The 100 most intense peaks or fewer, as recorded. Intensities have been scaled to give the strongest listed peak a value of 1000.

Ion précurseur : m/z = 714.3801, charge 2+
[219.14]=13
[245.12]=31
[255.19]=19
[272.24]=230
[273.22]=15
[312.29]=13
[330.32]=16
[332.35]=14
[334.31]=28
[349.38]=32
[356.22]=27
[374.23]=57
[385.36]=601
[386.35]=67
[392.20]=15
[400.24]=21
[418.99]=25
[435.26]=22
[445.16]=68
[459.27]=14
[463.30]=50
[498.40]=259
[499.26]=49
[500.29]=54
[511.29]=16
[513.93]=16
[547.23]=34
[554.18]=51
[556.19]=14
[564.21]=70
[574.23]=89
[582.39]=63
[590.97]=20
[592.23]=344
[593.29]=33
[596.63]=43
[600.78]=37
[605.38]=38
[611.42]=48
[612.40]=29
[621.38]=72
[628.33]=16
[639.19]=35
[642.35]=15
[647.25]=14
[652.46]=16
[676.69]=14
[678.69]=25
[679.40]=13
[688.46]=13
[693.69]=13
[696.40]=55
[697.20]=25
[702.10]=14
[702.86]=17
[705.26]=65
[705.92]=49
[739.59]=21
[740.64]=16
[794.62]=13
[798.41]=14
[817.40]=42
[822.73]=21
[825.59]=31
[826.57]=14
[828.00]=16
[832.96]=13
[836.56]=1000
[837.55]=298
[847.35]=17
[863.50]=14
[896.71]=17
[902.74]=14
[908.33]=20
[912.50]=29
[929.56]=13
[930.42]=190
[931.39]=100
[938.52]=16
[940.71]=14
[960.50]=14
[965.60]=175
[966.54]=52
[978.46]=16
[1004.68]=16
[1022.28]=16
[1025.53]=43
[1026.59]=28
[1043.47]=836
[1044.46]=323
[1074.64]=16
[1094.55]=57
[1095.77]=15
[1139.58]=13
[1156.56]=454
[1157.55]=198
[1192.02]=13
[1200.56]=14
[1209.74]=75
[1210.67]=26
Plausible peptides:
* AFDEEPQIILPR (confidence 99%)
PTMs: none; Elemental formula: C65H102N16O20; Monoisotopic mass: 1426.7456 Da; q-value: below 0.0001; Precursor neutral mass: 1426.746 Da; Order not shown by the fragments: A1-F2, P11-R12
Identified fragments: 836.56 is y7 | 1043.47 is b9 | 385.36 is y3 | 1156.56 is b10 | 592.23 is b5 | 1044.46 is b9 isotope | 837.55 is y7 isotope | 498.40 is y4 | 272.24 is y2 | 1157.55 is b10 isotope | 930.42 is b8 | 965.60 is y8 | 931.39 is b8 isotope | 574.23 is b5-H2O | 1209.74 is y10 | 564.21 is a5 | 445.16 is b4-H2O | 386.35 is y3 isotope | 1094.55 is y9 | 966.54 is y8 isotope | 463.30 is b4 | 499.26 is y4 isotope | 611.42 is y5 | 1025.53 is b9-H2O | 817.40 is b7 | 605.38 is y10^2 | 593.29 is b5 isotope | 912.50 is b8-H2O | 1210.67 is y10 isotope | 435.26 is a4 | 739.59 is y6

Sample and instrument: Organisms in this study: Bathymodiolus thermophilus and Bathymodiolus azoricus. Sample conditions: material: gill tissue. Enzyme used for proteolysis: trypsin. Expect fragment mass errors of up to 0.5 m/z.